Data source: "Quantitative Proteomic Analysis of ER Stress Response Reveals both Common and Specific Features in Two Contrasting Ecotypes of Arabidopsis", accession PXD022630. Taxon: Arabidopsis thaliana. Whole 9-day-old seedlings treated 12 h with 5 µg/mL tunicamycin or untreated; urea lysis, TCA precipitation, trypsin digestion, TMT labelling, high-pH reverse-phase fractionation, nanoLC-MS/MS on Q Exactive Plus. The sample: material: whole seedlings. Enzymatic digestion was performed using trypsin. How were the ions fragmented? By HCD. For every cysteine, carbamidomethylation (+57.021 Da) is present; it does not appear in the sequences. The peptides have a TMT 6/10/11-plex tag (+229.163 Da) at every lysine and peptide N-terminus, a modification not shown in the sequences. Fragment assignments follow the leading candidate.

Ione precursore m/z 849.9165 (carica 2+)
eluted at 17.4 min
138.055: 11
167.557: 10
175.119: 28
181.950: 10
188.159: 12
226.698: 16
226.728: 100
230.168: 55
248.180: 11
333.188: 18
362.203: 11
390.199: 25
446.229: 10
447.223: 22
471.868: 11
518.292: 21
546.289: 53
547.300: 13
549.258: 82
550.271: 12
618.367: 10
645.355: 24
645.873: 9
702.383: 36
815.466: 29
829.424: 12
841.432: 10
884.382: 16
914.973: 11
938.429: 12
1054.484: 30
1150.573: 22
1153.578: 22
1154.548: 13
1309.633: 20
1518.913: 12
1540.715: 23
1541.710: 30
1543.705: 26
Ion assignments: 175.12: y1 +R | 333.19: y3 +AS | 549.26: y5 +SE | 884.38: y8 +YGD | 1054.48: y10 +GI | 1309.63: y13 +GVV | 390.20: b1 +C | 447.22: b2 +G | 546.29: b3 +V | 645.36: b4 +V | 702.38: b5 +G | 815.47: b6 +I | 1150.57: b9 +YGD | 362.20: a1 | 518.29: a3 | 230.17: intact tag | 547.30: b3 isotope
Peptide candidates: {"CGVVGIYGDSEASR": "99%"}
Formula: C68[13C]4H116N19[15N]O25S; Precursor error: -3.6 ppm